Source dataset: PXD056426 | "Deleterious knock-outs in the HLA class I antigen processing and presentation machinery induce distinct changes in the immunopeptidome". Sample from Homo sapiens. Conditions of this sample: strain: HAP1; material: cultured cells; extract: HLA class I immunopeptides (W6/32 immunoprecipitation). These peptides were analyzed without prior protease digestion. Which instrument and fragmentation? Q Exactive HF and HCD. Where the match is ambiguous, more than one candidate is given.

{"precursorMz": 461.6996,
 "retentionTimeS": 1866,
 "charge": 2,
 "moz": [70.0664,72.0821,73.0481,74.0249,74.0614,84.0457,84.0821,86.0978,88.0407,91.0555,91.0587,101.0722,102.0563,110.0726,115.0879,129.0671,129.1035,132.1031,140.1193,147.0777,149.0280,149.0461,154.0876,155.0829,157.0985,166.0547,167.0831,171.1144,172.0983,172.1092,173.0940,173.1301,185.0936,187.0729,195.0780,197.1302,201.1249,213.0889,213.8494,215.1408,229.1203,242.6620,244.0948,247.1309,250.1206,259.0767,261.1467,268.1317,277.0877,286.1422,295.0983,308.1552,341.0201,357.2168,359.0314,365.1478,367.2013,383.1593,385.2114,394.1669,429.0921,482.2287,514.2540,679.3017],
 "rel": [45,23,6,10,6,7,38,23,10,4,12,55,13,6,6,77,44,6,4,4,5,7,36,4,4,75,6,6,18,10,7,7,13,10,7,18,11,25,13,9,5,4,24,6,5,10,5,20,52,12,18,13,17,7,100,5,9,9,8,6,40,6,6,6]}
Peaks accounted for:
166.0547 y1
295.0983 y2
394.1669 y3
679.3017 y6
129.0671 b2
244.0948 b3
277.0877 y2-H2O
101.0722 a2
268.1317 int. PST-H2O
286.1422 int. PST
385.2114 int. PSTV
514.2540 int. PSTVE
70.0664 imm. P
72.0821 imm. V
74.0614 imm. T
84.0457 imm. E-H2O
88.0407 imm. D
102.0563 imm. E
Sequence: GADPSTVEM[Oxidation], probability 99%
Modified residues: oxidation on M9 | Calculated monoisotopic mass: 921.3750 Da | Matched intensity: 43% | Backbone bonds with an ion: 5 of 8 | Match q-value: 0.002 | Species: Homo sapiens | Observed mass: 921.385 Da | Stretches of unproven order: G1-A2, P4-T6